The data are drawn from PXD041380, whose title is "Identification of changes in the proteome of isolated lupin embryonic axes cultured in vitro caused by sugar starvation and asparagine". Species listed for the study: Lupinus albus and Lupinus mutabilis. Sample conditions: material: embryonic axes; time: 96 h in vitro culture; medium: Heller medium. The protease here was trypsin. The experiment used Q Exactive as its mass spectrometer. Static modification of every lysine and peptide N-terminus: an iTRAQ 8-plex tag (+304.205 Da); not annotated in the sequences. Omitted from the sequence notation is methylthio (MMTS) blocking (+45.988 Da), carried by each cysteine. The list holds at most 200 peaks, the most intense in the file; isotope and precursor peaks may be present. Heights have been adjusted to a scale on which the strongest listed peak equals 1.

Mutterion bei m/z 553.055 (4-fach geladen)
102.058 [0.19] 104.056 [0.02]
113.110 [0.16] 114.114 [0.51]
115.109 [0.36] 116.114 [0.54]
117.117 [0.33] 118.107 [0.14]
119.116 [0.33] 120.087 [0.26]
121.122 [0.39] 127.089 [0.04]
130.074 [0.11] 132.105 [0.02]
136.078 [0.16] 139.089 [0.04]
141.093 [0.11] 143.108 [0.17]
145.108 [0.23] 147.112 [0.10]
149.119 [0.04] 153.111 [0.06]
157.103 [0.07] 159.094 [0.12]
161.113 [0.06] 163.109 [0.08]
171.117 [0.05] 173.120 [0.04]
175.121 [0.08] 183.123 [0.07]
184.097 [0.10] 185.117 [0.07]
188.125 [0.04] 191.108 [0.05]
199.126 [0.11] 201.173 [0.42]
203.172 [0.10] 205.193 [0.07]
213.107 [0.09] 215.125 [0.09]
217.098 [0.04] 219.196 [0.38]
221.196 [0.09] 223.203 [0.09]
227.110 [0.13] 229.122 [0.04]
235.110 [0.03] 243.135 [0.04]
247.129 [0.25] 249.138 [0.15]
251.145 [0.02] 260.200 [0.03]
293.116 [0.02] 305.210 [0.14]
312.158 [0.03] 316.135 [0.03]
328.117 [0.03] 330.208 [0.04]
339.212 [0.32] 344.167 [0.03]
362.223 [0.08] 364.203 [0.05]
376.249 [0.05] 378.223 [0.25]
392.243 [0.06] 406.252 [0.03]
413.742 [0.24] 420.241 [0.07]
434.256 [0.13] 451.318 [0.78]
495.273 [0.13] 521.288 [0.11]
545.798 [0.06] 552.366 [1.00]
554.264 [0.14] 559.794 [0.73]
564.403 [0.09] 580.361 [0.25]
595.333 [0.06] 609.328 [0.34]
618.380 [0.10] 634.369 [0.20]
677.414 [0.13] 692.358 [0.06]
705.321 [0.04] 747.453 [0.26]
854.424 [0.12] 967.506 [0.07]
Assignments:
451.318 y1
580.361 y2
677.414 y3
339.212 y3(2+)
434.256 b1
618.380 b3
378.223 b4(2+)
413.742 b5(2+)
495.273 b6(2+)
559.794 b7(2+)
609.328 b8(2+)
330.208 y3-18(2+)
136.078 Y immonium
113.110 reporter ion
114.114 reporter ion
115.109 reporter ion
116.114 reporter ion
117.117 reporter ion
118.107 reporter ion
119.116 reporter ion
121.122 reporter ion
Ranked matches:
- ELAHAYEVLSDPEK, 0.99
Modified residues: only the fixed ones
Chemical formula: C85[13C]14H157N23[15N]2O31
Share of listed intensity explained: 47%
Cleavages seen: 10 of 13
Order taken from the database: L2-A3, L9-D11